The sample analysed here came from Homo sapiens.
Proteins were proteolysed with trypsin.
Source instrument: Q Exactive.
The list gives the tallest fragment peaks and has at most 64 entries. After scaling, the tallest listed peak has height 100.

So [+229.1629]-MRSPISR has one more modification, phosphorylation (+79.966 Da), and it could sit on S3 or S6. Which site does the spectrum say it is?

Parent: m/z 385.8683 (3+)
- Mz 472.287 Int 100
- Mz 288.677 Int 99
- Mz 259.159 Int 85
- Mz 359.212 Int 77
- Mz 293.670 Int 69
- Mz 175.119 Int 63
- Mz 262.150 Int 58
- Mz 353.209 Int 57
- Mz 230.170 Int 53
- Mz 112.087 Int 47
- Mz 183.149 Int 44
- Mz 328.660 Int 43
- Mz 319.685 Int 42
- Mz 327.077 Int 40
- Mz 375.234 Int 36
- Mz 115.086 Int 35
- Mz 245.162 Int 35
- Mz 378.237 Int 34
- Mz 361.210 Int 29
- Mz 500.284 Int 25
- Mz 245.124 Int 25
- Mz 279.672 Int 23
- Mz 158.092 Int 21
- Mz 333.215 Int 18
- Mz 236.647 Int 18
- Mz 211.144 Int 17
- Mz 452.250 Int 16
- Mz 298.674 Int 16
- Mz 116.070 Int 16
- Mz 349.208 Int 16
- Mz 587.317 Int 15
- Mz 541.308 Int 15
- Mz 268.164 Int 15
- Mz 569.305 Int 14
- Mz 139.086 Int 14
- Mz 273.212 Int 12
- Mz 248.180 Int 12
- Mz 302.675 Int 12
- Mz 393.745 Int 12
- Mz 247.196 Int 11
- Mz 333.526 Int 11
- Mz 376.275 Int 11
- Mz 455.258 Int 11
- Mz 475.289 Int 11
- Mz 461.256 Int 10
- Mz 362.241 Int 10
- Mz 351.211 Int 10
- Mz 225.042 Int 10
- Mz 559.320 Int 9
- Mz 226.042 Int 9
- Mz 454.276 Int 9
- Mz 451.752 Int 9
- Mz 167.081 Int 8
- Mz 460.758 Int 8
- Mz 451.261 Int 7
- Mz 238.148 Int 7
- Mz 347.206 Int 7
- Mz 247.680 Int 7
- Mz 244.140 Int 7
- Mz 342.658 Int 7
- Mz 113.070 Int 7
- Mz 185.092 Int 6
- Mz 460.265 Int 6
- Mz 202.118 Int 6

Checked against y2 at 262.150, y3 at 375.234 and y4 at 472.287: S3 fits, no fit for S6. The peptide is [+229.1629]-MRS[+79.9663]PISR; the site is S3.

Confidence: 0.99
Peaks accounted for: 112.087 Imm-R-NH3, 158.092 y1-NH3, 175.119 y1, 183.149 internal-PI-CO, 211.144 internal-PI, 230.170 whole tag, 236.647 y4++, 244.140 y2-H2O, 245.124 y2-NH3, 259.159 b2++, 262.150 y2, 293.670 b3-H3PO4++, 333.215 a1, 342.658 b3++, 349.208 y6-H3PO4++, 353.209 precursor-H3PO4+++, 361.210 b1, 375.234 y3, 454.276 y4-H2O, 455.258 y4-NH3, 472.287 y4, 500.284 b2-NH3, 541.308 y5-H3PO4